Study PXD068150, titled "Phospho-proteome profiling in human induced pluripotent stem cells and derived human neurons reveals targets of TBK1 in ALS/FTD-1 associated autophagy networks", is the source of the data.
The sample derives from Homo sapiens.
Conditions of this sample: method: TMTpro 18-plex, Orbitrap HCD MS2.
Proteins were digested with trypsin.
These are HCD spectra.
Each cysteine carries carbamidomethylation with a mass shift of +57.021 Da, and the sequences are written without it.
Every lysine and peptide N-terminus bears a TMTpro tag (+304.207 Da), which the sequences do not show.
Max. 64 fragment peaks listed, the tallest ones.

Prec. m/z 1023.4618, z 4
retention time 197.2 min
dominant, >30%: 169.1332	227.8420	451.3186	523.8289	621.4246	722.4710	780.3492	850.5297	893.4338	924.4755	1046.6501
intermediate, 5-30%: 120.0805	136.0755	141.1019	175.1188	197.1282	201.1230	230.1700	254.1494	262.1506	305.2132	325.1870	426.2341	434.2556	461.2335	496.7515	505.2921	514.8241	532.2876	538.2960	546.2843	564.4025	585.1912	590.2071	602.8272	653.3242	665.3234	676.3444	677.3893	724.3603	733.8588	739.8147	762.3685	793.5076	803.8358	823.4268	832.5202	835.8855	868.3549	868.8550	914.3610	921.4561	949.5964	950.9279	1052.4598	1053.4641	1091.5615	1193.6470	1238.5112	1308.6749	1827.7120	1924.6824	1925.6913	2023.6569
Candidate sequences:
* RTDEDAVLM[+15.9949]DGM[+15.9949]TESDTAS[+79.9663]VNENGLVTVADYISR | 40%
* RTDEDAVLM[+15.9949]DGM[+15.9949]TES[+79.9663]DTASVNENGLVTVADYISR | 35%
* RTDEDAVLM[+15.9949]DGM[+15.9949]TESDT[+79.9663]ASVNENGLVTVADYISR | 20%
Too few site-determining ions to place the modification firmly.
Fragment matches under the best match: y1 (175.1188); y2 (262.1506); y4 (538.2960); y5 (653.3242); y6 (724.3603); y7 (823.4268); y8 (924.4755); y11 (1193.6470); b3 (677.3893); b5 (921.4561); b5++ (461.2335); b6++ (496.7515); b7 (1091.5615); b7++ (546.2843); b8++ (602.8272); b9++ (676.3444); b10++ (733.8588); b11++ (762.3685); b12++ (835.8855); b14++ (950.9279); imm. Y (136.0755); tag ion (305.2132)